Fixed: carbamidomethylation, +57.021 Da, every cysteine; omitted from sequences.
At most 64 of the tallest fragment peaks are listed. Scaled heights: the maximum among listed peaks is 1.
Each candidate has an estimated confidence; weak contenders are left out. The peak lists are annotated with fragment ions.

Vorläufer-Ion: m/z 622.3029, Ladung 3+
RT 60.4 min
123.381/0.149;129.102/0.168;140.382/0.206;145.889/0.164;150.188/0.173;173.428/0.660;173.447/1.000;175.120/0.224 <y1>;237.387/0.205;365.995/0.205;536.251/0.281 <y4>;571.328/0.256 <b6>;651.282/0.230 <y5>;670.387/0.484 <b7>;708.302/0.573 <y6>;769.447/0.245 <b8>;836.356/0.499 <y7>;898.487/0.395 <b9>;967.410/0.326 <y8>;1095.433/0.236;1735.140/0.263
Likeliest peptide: KIQGGSVVEMQGDEMTR
Confidence in the match: 99%
Runners-up: none close
Mods: none | Chemical formula: C75H129N23O28S2 | Theoretical neutral mass: 1863.8819 Da | Precursor error: +2.7 ppm | Backbone bonds with an ion: 9 of 16 | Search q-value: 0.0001 | Species: Mus musculus

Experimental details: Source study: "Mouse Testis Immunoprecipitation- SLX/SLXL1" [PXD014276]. The sample was taken from Mus musculus. Immunoprecipitation of SLX/SLXL1 from mouse testis lysate followed by mass spectrometry. Testes from wild type, Slx knockout, Slxl1 knockout and double knockout males were compared to identify interacting proteins. Experimental condition: material: testis lysate; treatment: SLX/SLXL1 antibody immunoprecipitation. The protease used was trypsin. Fragmentation method: HCD.